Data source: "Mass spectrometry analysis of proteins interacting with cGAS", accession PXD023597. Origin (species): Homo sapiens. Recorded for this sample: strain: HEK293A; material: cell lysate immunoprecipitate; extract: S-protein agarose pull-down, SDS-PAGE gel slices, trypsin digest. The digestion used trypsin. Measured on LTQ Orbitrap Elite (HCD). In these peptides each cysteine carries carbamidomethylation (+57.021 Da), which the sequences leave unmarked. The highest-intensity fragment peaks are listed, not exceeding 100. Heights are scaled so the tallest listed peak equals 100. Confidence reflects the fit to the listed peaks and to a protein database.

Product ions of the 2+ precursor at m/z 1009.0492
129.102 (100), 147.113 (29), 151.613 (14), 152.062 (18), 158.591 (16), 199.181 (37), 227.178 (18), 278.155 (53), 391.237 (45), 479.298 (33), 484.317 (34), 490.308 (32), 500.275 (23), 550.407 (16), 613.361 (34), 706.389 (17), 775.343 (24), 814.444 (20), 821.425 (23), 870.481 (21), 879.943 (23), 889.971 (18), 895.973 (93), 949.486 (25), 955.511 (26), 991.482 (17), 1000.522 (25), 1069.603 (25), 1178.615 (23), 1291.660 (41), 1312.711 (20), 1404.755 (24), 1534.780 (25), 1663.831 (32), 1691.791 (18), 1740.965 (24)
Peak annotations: 147.11 (y1 +K), 278.16 (y2 +M), 391.24 (y3 +I), 490.31 (y4 +V), 706.39 (y6 +TD), 821.43 (y7 +D), 1291.66 (y11), 1404.76 (y12 +I), 895.97 (y15^2 +KEE), 227.18 (b2 +II), 484.32 (b4 +KE), 613.36 (b5 +E), 955.51 (b8 +IND), 870.48 (b15^2), 129.10 (y1-18), 199.18 (a2), 1000.52 (precursor-17^2), 500.28 (IKEE internal)
Possible sequences: {"IIKEEINDIKDTDVIMK": 0.99}
Formula: C88H153N21O30S
Calculated mass: 2016.0813 Da
Bonds covered: 11 of 16